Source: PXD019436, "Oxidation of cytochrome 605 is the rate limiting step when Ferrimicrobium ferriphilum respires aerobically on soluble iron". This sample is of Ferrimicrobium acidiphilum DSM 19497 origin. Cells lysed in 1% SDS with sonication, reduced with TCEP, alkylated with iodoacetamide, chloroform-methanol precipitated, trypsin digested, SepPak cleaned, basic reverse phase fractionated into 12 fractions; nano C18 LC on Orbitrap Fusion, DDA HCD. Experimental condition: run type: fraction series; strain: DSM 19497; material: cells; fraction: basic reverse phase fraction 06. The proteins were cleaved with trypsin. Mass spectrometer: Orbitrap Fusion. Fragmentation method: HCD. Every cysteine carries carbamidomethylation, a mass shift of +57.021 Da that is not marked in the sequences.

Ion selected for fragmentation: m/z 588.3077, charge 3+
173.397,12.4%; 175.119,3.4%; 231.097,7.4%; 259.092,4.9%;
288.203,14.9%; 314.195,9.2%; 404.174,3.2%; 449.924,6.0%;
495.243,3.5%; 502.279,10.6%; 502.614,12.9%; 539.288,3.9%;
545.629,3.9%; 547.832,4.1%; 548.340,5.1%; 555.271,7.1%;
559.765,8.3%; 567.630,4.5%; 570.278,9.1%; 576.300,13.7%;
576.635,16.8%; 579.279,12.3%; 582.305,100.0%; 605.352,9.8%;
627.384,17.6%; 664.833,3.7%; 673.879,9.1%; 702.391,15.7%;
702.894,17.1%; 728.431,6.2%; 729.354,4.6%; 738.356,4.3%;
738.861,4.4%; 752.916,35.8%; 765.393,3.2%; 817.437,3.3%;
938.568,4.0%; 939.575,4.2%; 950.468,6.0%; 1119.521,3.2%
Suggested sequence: EETGHDRPLTPLELR (confident, 99%)
PTMs: none
Formula: C75H123N23O26
Share of listed intensity explained: 74%
Protein: Phosphoribosylaminoimidazole-succinocarboxamide synthase (purC2, A0A0D8FVF3)
Organism: Ferrimicrobium acidiphilum
Order not shown by the fragments: P8-L9, P11-E13
Identified fragments: 175.119 y1, 231.097 a2, 259.092 b2, 288.203 y2, 314.195 y5 2+, 404.174 b7-H2O 2+, 502.279 y13 3+, 502.614 y13 3+ M+1, 547.832 y9 2+, 559.765 b10-H2O 2+, 582.305 prec-H2O 3+, 605.352 y10 2+, 627.384 y5, 664.833 b12-H2O 2+, 673.879 y11 2+, 702.391 y12 2+, 702.894 y12 2+ M+1, 728.431 y6, 729.354 b13-H2O 2+, 738.356 b13 2+, 738.861 b13 2+ M+1, 752.916 y13 2+, 817.437 y14 2+, 938.568 y8, 939.575 y8 M+1